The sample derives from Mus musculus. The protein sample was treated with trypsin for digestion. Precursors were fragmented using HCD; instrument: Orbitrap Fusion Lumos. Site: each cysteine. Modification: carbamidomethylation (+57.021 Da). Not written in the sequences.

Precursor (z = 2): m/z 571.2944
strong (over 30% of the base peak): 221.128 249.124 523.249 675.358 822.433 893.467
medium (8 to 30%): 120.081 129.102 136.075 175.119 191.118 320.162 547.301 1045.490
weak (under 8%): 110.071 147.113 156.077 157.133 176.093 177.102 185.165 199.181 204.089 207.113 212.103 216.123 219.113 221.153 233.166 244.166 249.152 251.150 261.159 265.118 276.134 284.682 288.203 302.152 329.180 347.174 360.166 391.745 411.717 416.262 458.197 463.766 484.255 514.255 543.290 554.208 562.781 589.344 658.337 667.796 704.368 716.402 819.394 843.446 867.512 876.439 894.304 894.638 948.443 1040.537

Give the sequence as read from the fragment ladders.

Precursor record: m/z 571.2944 | charge 2+ | neutral mass 1140.574 Da.

The y ions, taken from the C-terminus, build up from water plus a proton (19.018):
y1 175.119: +156.101 = R
y2 288.203: +113.084 = L/I
y3 416.262: +128.059 = Q
y4 547.301: +131.039 = M
y5 675.358: +128.057 = Q
y6 822.433: +147.075 = F
y7 893.467: +71.034 = A
y8 1040.537: +147.070 = F
Step from the last y ion to MH+: 101.04 = T

Take a proton (1.007) as the start and read the b series from the N-terminus:
b2 249.124: +248.117 = possibly F + T
b3 320.162: +71.038 = A

The match is the peptide TFAFQMQIR. Its calculated mass is 1140.575 Da. These steps cannot tell L from I.

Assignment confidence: 0.99
Interpreted peaks:
* 175.119 = y_1
* 288.203 = y_2
* 416.262 = y_3
* 547.301 = y_4
* 675.358 = y_5
* 822.433 = y_6
* 411.717 = y_6²⁺
* 893.467 = y_7
* 1040.537 = y_8
* 249.124 = b_2
* 320.162 = b_3
* 658.337 = y_5-NH3
* 876.439 = y_7-NH3
* 302.152 = b_3-H2O
* 221.128 = a_2
* 562.781 = precursor-NH3²⁺
* 191.118 = int FA-CO
* 219.113 = int FA
* 276.134 = int FQ
* 347.174 = int AFQ
* 120.081 = imm. F